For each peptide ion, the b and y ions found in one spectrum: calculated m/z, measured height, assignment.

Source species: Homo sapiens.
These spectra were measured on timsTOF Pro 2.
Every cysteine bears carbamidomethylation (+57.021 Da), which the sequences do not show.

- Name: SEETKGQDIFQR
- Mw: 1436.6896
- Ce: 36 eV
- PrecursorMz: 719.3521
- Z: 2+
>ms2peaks
(346.124,3789) "b3"
(563.330,9394) "y4"
(632.289,3940) "b6"
(806.416,8334) "y6"
(863.437,9999) "y7"
(875.374,1515) "b8"
(1092.580,5756) "y9"

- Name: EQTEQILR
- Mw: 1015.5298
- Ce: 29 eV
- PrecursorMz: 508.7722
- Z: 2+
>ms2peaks
(288.203,3383) "y2"
(359.156,4306) "b3"
(401.287,5229) "y3"
(529.346,6386) "y4"
(658.388,3923) "y5"
(759.436,9999) "y6"
(887.495,1922) "y7"

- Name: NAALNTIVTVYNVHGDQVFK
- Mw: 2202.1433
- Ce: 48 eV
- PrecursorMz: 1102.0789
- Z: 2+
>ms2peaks
(186.087,9999) "b2"
(370.208,2912) "b4"
(484.251,7592) "b5"
(521.308,2785) "y4"
(585.299,8481) "b6"
(636.335,5571) "y5"
(693.357,6581) "y6"
(698.383,6327) "b7"
(797.452,4431) "b8"
(830.416,2912) "y7"
(1043.527,1393) "y9"
(1206.590,2785) "y10"
(1305.659,6708) "y11"
(1406.706,1266) "y12"
(1505.775,4558) "y13"

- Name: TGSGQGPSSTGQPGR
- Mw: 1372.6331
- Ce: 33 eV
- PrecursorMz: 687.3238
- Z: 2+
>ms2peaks
(329.193,3501) "y3"
(431.188,4333) "b5"
(457.252,9999) "y4"
(514.273,1666) "y5"
(615.321,1833) "y6"
(886.438,7167) "y9"
(943.459,1833) "y10"
(1071.518,1833) "y11"

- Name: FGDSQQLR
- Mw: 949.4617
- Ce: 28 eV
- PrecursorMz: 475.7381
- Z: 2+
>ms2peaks
(288.203,2181) "y2"
(320.124,4545) "b3"
(407.156,1000) "b4"
(416.262,9999) "y3"
(535.215,2363) "b5"
(544.320,1545) "y4"
(631.352,7455) "y5"
(746.379,8363) "y6"
(803.401,7909) "y7"

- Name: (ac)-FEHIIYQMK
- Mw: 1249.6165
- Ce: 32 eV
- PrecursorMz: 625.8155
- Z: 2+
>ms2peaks
(569.272,4270) "b4"
(569.275,9999) "y4"
(682.356,9101) "b5"
(682.359,9325) "y5"
(795.443,7641) "y6"
(1061.545,3147) "y8"

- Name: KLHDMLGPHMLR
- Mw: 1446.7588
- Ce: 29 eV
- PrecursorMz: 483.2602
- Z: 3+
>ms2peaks
(242.186,2973) "b2"
(288.203,3784) "y2"
(327.181,6215) "y5++"
(355.692,9189) "y6++"
(419.243,9999) "y3"
(515.269,3784) "b9++"
(535.268,3918) "y9++"
(556.302,8110) "y4"
(653.355,1351) "y5"
(710.377,5673) "y6"
(795.418,3242) "b7"
(823.461,5268) "y7"
(954.501,7704) "y8"
(1069.528,5541) "y9"

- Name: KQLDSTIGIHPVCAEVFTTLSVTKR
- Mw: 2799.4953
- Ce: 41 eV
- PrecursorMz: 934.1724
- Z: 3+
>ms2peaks
(370.245,7680) "b3"
(404.262,6811) "y3"
(422.232,4782) "b8++"
(485.272,7826) "b4"
(503.330,1449) "y4"
(526.809,6376) "y9++"
(547.304,9999) "b10++"
(572.304,3188) "b5"
(590.362,7826) "y5"
(645.364,3913) "b12++"
(673.352,1739) "b6"
(703.446,5654) "y6"
(725.380,4348) "b13++"
(760.898,1883) "b14++"
(804.494,1449) "y7"
(825.419,7826) "b15++"
(843.457,3623) "b8"
(854.459,5654) "y15++"
(874.954,6088) "b16++"
(905.541,1594) "y8"
(922.988,7099) "y16++"
(948.488,6664) "b17++"
(956.541,5073) "b9"
(979.530,4492) "y17++"
(1008.041,1449) "y18++"
(1049.536,9711) "b19++"
(1052.610,1449) "y9"
(1064.583,3913) "y19++"
(1093.600,8261) "b10"
(1106.078,8695) "b20++"
(1149.594,3913) "b21++"
(1151.678,6957) "y10"
(1158.623,6664) "y21++"
(1199.128,6523) "b22++"
(1216.136,7533) "y22++"
(1249.652,3044) "b23++"
(1272.678,2029) "y23++"
(1280.721,1594) "y11"
(1289.721,4204) "b12"
(1336.707,4638) "y24++"
(1351.758,4348) "y12"
(1511.789,5795) "y13"

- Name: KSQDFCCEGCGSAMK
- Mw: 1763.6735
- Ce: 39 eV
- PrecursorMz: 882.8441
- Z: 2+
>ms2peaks
(349.190,3928) "y3"
(459.220,9818) "b4"
(493.244,9999) "y5"
(606.288,4465) "b5"
(653.275,3750) "y6"
(710.296,2500) "y7"
(766.319,4106) "b6"
(1055.392,1964) "b8"
(1112.414,1786) "b9"
(1159.400,1964) "y10"
(1306.468,3750) "y11"
(1421.495,5180) "y12"
(1618.575,3750) "b14"

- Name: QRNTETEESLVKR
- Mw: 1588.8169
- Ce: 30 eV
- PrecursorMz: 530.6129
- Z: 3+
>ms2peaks
(303.214,9062) "y2"
(315.154,8280) "b5++"
(430.199,7499) "b7++"
(602.398,9687) "y5"
(629.300,7187) "b5"
(730.348,3437) "b6"
(731.441,9999) "y6"
(961.531,7499) "y8"
(988.433,1719) "b8"